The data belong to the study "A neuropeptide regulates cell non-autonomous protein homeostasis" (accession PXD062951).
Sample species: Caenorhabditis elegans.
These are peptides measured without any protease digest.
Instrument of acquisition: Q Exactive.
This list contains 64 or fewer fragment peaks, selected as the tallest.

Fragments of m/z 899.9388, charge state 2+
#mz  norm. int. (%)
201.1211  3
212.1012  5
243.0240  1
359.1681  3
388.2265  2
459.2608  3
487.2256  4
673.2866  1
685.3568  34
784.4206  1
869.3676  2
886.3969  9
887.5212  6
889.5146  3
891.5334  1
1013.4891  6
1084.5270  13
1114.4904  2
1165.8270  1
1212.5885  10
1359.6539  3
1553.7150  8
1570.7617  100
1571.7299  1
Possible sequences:
* EVPNFQADNVPEAGGRV (high)
Modifications: none | Chemical formula: C77H119N23O27 | Monoisotopic mass: 1797.8646 Da | Intensity explained: 88% | Backbone bonds with an ion: 9 of 16 | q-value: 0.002 | From protein: Neuropeptide-Like Protein (nlp-39, O17707) | Location: 49-65 | Observed mass: 1797.863 Da | Order not shown by the fragments: E1-V2, P3-N4, D8-N9, P11-E12, G14-V17
Peak assignments:
m/z 201.1211: a2
m/z 212.1012: int PN
m/z 359.1681: int PNF
m/z 388.2265: y4
m/z 459.2608: y5
m/z 487.2256: int PNFQ
m/z 673.2866: int PNFQAD
m/z 685.3568: y7
m/z 784.4206: y8
m/z 1013.4891: y10
m/z 1084.5270: y11
m/z 1212.5885: y12
m/z 1359.6539: y13
m/z 1553.7150: y15-NH3
m/z 1570.7617: y15